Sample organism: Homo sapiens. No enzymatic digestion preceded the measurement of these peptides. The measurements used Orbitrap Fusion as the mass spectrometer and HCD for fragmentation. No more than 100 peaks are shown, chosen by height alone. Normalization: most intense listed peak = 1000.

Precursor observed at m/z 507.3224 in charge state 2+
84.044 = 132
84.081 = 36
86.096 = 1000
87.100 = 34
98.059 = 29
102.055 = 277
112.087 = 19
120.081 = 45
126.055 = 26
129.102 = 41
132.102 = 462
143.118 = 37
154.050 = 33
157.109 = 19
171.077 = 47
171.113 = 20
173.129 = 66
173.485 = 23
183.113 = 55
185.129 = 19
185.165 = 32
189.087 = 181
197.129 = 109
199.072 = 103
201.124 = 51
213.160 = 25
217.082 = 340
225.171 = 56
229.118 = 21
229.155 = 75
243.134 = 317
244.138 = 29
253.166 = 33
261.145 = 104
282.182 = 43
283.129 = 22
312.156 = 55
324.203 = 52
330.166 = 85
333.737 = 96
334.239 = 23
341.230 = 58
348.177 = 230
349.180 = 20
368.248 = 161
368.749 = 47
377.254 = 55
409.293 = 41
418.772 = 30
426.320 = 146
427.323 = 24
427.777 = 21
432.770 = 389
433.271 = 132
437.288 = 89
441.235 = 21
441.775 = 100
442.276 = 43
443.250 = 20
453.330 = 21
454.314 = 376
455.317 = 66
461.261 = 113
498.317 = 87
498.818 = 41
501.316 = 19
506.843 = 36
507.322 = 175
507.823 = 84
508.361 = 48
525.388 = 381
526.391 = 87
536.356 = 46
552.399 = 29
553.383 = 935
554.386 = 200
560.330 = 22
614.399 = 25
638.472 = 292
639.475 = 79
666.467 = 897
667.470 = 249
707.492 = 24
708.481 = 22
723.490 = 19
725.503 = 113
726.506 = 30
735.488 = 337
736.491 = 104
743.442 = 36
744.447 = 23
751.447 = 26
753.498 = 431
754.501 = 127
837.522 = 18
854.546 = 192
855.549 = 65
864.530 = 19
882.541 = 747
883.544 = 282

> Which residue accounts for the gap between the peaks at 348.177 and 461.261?
They sit 113.084 apart, and that matches leucine or isoleucine (L/I) (residue mass 113.084).

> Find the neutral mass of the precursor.
1012.630 Da; that is (m/z − 1.00728) times 2.

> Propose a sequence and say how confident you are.
RLALVISEL
How sure: 99%

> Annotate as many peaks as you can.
{"132.10": "y1 +L", "261.15": "y2 +E", "348.18": "y3 +S", "461.26": "y4 +I", "560.33": "y5 +V", "341.23": "b3 +RLA", "454.31": "b4 +L", "553.38": "b5 +V", "666.47": "b6 +I", "333.74": "b6++", "753.50": "b7 +S", "377.25": "b7++", "882.54": "b8 +E", "441.78": "b8++", "243.13": "y2-H2O", "330.17": "y3-H2O", "443.25": "y4-H2O", "253.17": "b2-NH3", "324.20": "b3-NH3", "437.29": "b4-NH3", "536.36": "b5-NH3", "735.49": "b7-H2O", "368.25": "b7-H2O++", "864.53": "b8-H2O", "432.77": "b8-H2O++", "426.32": "a4", "525.39": "a5", "638.47": "a6", "725.50": "a7", "854.55": "a8", "498.32": "prec-H2O++", "507.32": "prec++", "173.13": "internal IS-CO", "183.11": "internal IS-H2O", "185.13": "internal LA", "185.17": "internal LV-CO", "189.09": "internal SE-CO", "199.07": "internal SE-H2O", "201.12": "internal IS", "213.16": "internal LV", "217.08": "internal SE", "84.04": "immonium E-H2O", "86.10": "immonium L/I", "102.06": "immonium E", "112.09": "immonium R-NH3", "87.10": "immonium L/I M+1", "244.14": "y2-H2O M+1", "334.24": "b6++ M+1", "349.18": "y3 M+1", "368.75": "b7-H2O++ M+1", "427.32": "a4 M+1", "433.27": "b8-H2O++ M+1", "442.28": "b8++ M+1", "455.32": "b4 M+1", "498.82": "prec-H2O++ M+1", "507.82": "prec++ M+1", "526.39": "a5 M+1", "554.39": "b5 M+1", "639.48": "a6 M+1", "667.47": "b6 M+1", "726.51": "a7 M+1", "736.49": "b7-H2O M+1", "754.50": "b7 M+1", "855.55": "a8 M+1", "883.54": "b8 M+1"}

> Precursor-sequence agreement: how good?
The error is +2.1 ppm relative to the theoretical m/z of 507.3213.

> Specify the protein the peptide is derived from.
Tripartite motif-containing protein 26 (TRIM26, Q12899), residues 234 to 242.

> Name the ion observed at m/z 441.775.
m/z 441.775 is labelled b8++, which refers to the first 8 residues (RLALVISE), charge 2+.

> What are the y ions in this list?
y1, y2, y3, y4 and y5.